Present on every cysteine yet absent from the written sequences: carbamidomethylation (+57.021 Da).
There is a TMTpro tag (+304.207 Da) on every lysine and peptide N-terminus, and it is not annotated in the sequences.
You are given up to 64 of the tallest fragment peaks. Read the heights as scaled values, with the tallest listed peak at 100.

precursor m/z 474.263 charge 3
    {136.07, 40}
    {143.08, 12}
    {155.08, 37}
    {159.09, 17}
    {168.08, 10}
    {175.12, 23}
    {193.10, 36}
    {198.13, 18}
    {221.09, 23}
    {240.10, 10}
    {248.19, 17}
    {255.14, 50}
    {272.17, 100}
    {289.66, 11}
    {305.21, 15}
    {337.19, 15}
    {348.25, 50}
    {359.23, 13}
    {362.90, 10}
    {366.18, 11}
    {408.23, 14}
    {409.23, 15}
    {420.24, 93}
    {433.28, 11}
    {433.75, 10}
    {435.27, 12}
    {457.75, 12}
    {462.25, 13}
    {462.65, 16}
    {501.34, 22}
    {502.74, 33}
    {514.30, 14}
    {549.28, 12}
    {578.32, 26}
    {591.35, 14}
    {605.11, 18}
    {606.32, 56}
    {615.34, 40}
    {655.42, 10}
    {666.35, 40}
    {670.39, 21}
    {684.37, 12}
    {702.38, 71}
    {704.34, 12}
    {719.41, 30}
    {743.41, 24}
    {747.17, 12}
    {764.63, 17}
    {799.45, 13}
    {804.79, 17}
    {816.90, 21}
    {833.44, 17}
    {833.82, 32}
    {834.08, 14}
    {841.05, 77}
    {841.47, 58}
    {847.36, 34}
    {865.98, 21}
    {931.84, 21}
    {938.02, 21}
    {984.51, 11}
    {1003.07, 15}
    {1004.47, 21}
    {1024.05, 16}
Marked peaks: 175.12 y1 | 272.17 y2 | 514.30 y4 | 615.34 y5 | 702.38 y6 | 408.23 y7 2+ | 420.24 b1 | 606.32 b2 | 719.41 b3 | 255.14 y2-NH3 | 684.37 y6-H2O | 984.51 y8-NH3 | 578.32 a2 | 159.09 imm. W | 305.21 intact tag
Putative IDs:
- DWLSTLEPR: 0.99
Modified residues: only the fixed ones
Bonds covered: 7 of 8
Protein match: Vacuolar protein sorting-associated protein 51 homolog (VPS51, Q9UID3)
Position in protein: 599-607
Stretches of unproven order: L6-E7

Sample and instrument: Species: Homo sapiens. The sample: run type: fraction series; material: spinal cord tissue; extract: high-pH reversed-phase peptide fraction; fraction: 86. The sample was digested using trypsin. Fragmentation was carried out by HCD, with Orbitrap Astral as the instrument.